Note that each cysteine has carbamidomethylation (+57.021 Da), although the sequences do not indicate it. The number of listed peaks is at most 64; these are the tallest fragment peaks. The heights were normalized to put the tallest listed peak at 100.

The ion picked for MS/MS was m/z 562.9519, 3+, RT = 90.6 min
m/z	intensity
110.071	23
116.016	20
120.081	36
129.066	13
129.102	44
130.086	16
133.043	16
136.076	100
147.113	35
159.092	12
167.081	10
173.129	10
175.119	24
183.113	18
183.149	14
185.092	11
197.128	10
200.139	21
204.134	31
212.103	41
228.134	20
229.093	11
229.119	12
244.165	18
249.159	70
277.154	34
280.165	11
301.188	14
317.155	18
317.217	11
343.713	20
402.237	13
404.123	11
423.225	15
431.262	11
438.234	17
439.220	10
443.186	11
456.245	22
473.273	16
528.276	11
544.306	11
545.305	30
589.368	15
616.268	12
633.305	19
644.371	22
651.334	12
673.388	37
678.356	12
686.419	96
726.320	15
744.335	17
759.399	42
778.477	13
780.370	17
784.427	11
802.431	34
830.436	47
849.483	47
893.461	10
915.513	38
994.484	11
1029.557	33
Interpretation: QVIDCQLADVNNLGK
ID confidence: almost certain, 99%
Chemical formula: C70H119N21O25S
Calculated mass: 1685.8407 Da
Bonds covered: 11 of 14
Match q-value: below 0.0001
Organism: Mus musculus
Residues whose order the peaks leave open: Q1-V2, I3-D4, C5-Q6
Peak identities:
y1-H2O: 129.102
y1-NH3: 130.086
imm. C(cam): 133.043
y1: 147.113
a2: 200.139
y2: 204.134
b2: 228.134
y3: 317.217
int(DCQ): 404.123
y4: 431.262
b4-H2O: 438.234
b4-NH3: 439.220
int(DVNN): 443.186
b4: 456.245
y5-NH3: 528.276
y5: 545.305
y6: 644.371
b6-H2O: 726.320
b6: 744.335
y7: 759.399
y8: 830.436

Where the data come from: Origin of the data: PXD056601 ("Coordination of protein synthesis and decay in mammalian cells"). Material from Mus musculus was analysed. Digestion: trypsin. MS/MS on Orbitrap Exploris 480, fragmentation by HCD.